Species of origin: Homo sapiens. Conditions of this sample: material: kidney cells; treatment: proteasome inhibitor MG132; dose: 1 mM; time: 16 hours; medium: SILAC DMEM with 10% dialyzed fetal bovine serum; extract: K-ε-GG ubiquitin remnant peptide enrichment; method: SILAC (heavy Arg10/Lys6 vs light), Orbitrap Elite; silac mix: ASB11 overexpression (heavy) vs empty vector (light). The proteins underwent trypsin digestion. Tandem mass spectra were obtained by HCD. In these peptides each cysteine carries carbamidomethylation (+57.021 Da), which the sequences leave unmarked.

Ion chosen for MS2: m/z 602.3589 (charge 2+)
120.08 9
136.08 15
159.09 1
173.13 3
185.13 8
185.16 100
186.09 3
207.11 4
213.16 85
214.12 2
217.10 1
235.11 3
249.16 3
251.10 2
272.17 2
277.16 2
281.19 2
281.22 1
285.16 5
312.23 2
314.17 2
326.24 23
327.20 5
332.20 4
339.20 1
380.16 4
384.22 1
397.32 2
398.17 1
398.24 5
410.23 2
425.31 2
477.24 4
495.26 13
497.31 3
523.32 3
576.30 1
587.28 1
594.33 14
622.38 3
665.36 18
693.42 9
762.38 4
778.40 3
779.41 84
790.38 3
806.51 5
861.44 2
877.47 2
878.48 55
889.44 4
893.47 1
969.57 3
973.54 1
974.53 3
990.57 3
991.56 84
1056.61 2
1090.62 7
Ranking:
1) LVLVNAVYFR[Label:13C(6)15N(4)] (99%)
Modifications: a heavy SILAC label on R10; Error: -1.5 ppm; Protein's organism: Homo sapiens; Observed mass: 1202.703 Da
What each peak is: 120.08 = immonium F; 136.08 = immonium Y; 185.13 = y1; 185.16 = a2; 186.09 = NA internal; 213.16 = b2; 214.12 = VN internal; 285.16 = VNA internal; 312.23 = VLV internal; 326.24 = b3; 327.20 = LVN internal; 332.20 = y2; 384.22 = VNAV internal; 397.32 = a4; 398.24 = LVNA internal; 425.31 = b4; 495.26 = y3; 594.33 = y4; 665.36 = y5; 762.38 = y6-17; 779.41 = y6; 861.44 = y7-17; 878.48 = y7; 974.53 = y8-17; 991.56 = y8; 1090.62 = y9